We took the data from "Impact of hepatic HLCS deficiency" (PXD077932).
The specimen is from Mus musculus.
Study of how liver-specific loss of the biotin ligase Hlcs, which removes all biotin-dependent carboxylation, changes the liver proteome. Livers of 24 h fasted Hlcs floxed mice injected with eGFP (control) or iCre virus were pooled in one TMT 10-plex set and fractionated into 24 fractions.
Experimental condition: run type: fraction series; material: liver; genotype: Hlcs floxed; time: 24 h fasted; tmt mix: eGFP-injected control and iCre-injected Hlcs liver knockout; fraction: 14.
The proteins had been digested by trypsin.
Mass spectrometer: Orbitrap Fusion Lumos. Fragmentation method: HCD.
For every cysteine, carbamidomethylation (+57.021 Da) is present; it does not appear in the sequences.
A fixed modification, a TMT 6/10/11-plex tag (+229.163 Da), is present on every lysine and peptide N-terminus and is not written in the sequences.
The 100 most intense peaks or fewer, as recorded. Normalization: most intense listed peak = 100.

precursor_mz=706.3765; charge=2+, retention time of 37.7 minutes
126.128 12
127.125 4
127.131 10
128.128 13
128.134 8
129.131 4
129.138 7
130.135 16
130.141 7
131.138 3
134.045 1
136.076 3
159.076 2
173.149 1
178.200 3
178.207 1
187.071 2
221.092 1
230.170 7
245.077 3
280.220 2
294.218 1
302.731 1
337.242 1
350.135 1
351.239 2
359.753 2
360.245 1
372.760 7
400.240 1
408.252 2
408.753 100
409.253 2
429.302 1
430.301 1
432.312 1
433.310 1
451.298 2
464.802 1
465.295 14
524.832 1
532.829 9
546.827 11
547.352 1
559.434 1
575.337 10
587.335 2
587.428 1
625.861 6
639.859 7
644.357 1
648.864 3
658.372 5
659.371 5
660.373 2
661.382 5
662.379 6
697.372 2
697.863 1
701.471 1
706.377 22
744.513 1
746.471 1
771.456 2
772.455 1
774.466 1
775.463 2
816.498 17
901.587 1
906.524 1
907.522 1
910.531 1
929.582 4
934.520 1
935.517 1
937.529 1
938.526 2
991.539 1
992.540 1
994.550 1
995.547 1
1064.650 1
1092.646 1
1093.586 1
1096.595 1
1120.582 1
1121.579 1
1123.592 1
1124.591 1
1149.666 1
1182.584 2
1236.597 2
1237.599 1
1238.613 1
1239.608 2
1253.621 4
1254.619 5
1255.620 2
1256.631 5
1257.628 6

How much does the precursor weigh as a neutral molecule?
With 1.00728 as the proton mass, (m/z − 1.00728) × 2 = 1410.738 Da.

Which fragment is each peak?
p^2 = 706.377, b3 = 816.498, reporter = 130.135, b4^2 = 465.295, reporter = 128.128, reporter = 126.128, b5^2 = 546.827, b6^2 = 575.337, reporter = 127.131, reporter = 128.134, reporter = 130.141, reporter = 129.138, b7^2 = 639.859, intact tag = 230.170, reporter = 127.125, reporter = 129.131, b4 = 929.582, y2-H2O = 245.077, reporter = 131.138, immonium Y = 136.076, p-H2O^2 = 697.372, a5 = 1064.650, b1 = 587.428, p-NH3^2 = 697.863, a4 = 901.587, b5 = 1092.646, b2 = 701.471, YGE internal = 350.135, b6 = 1149.666, a1 = 559.434, y1 = 134.045

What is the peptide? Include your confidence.
KNDIYGED - near certain

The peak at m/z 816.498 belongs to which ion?
Identity of m/z 816.498: b3 - the first 3 residues (KND), charge 1+.

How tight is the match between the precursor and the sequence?
The calculated m/z comes out at 706.3771, for an error of -0.9 ppm.

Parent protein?
Rab GDP dissociation inhibitor beta (Gdi2, Q61598), residues 438 to 445.

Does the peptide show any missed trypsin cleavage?
1 missed: after K1.